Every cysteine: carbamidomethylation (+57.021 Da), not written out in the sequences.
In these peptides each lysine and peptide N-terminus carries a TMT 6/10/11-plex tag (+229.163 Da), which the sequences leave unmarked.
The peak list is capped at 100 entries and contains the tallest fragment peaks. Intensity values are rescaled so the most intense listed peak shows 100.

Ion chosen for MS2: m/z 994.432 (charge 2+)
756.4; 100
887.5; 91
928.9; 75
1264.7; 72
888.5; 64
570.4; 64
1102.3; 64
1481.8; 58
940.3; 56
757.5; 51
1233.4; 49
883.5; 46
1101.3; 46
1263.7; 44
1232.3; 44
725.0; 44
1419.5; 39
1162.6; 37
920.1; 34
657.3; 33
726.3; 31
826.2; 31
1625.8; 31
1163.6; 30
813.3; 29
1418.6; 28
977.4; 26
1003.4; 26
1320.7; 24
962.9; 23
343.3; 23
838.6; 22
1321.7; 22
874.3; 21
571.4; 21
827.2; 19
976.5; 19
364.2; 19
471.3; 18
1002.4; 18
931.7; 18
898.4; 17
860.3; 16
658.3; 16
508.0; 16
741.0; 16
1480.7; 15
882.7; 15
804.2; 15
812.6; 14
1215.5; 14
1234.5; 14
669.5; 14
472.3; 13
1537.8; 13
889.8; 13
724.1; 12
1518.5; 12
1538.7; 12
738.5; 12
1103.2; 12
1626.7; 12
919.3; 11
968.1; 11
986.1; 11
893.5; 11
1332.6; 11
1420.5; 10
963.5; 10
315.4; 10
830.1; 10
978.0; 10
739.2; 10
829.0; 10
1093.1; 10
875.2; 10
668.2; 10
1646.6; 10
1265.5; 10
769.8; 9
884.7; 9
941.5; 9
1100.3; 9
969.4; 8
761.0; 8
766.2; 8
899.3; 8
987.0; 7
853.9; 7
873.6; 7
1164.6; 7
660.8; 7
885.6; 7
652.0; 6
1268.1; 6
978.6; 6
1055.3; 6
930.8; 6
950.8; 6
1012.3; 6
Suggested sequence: IQVSVMDCTGCGSCAN
Match probability: 99%
Modified residues: only the fixed ones; Monoisotopic mass: 1986.8470 Da; Matched intensity: 42%; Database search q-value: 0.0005; Specificity: one end was not made by the enzyme; Residues the ladder does not order: C14-N16
Fragment annotation: [(343.3, "b1"), (364.2, "y3"), (471.3, "b2"), (508.0, "y5"), (570.4, "b3"), (571.4, "b3 13C"), (657.3, "b4"), (658.3, "b4 13C"), (668.2, "y6"), (725.0, "y7"), (738.5, "b5-H2O"), (756.4, "b5"), (757.5, "b5 13C"), (826.2, "y8"), (827.2, "y8 13C"), (887.5, "b6"), (888.5, "b6 13C"), (1002.4, "b7"), (1101.3, "y10"), (1162.6, "b8"), (1163.6, "b8 13C"), (1232.3, "y11"), (1263.7, "b9"), (1320.7, "b10"), (1321.7, "b10 13C"), (1480.7, "b11"), (1537.8, "b12"), (1538.7, "b12 13C")]

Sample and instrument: Sample source (organism): Paratrimastix pyriformis. The peptides come from proteins digested with trypsin. Mass spectrometer: Orbitrap Fusion. Fragmentation method: CID. Fragment tolerance: 0.5 m/z.